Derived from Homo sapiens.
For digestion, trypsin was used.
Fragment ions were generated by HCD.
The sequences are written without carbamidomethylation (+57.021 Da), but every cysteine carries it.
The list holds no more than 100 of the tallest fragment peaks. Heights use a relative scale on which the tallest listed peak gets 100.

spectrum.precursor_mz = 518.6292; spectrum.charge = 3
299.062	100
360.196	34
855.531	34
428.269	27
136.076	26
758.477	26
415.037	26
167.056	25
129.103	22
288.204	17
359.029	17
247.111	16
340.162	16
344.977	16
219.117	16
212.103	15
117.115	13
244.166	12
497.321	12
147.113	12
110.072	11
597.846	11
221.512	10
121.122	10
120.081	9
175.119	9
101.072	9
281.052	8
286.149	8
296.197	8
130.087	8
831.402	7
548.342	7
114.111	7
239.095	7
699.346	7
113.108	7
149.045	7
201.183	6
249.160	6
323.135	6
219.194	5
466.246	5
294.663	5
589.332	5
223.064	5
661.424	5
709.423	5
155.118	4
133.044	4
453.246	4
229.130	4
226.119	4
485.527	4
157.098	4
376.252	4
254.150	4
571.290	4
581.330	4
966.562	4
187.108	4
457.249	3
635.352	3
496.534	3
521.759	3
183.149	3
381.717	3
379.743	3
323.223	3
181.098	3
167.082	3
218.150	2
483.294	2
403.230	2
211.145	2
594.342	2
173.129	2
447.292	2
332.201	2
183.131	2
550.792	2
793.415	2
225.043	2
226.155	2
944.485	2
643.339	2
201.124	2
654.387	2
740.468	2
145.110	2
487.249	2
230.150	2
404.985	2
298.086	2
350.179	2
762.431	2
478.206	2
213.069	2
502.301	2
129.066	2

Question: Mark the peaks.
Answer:
imm Q	101.072
y1-H2O	129.103
y1-NH3	130.087
y1	147.113
a2	219.117
b2	247.111
b3-CH4SO	296.197
a3	332.201
internal PNQ	340.162
b3	360.196
y3	376.252
y7^2	379.743
y8^2	428.269
y4	447.292
internal IPNQ	453.246
b4	457.249
y9-H2O^2	483.294
y5	548.342
b5	571.290
internal PPLTAT	581.330
y11-NH3^2	589.332
y11^2	597.846
b6-CH4SO	635.352
y12^2	654.387
y6	661.424
b6	699.346
y7-H2O	740.468
y7	758.477
y8	855.531
y9-NH3	966.562

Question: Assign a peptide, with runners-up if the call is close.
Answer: M[Oxidation]VIPNQPPLTATKK
Posterior probability: 99%
Also possible: none

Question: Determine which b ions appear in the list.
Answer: b2, b3, b4, b5 and b6.

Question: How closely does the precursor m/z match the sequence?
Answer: With a calculated m/z of 518.6288, the error comes to +0.7 ppm.